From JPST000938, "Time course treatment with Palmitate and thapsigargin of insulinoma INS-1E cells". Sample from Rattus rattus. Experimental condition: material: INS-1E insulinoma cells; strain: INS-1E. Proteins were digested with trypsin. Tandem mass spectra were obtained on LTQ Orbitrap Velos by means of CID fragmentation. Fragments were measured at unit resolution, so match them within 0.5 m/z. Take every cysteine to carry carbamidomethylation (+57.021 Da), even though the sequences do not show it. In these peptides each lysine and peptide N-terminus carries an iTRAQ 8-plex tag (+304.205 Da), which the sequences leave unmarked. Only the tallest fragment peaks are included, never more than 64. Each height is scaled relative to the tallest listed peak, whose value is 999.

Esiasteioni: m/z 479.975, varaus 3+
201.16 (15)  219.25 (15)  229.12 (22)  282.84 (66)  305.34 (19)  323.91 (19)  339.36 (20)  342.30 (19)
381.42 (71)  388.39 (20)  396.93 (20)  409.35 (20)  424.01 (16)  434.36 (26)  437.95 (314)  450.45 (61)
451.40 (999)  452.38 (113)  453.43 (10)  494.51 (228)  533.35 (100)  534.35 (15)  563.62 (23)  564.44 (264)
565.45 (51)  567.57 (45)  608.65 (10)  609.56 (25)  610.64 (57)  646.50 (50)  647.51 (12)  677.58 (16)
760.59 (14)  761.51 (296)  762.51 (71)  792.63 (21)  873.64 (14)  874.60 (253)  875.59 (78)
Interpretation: EVIDLLK - 0.60 or DLLDLIK - 0.30 or EVLDILK - 0.05
Precursor neutral mass: 1436.903 Da
What each peak is under the best match: y1 = 451.40; y2 = 564.44; y2²⁺ = 282.84; y4 = 792.63; y4²⁺ = 396.93; b1 = 434.36; b2 = 533.35; b3 = 646.50; b4 = 761.51; b4²⁺ = 381.42; b5 = 874.60; b5²⁺ = 437.95; b6²⁺ = 494.51; y1 isotope = 452.38; b2 isotope = 534.35; y2 isotope = 565.45; b3 isotope = 647.51; b4 isotope = 762.51; b5 isotope = 875.59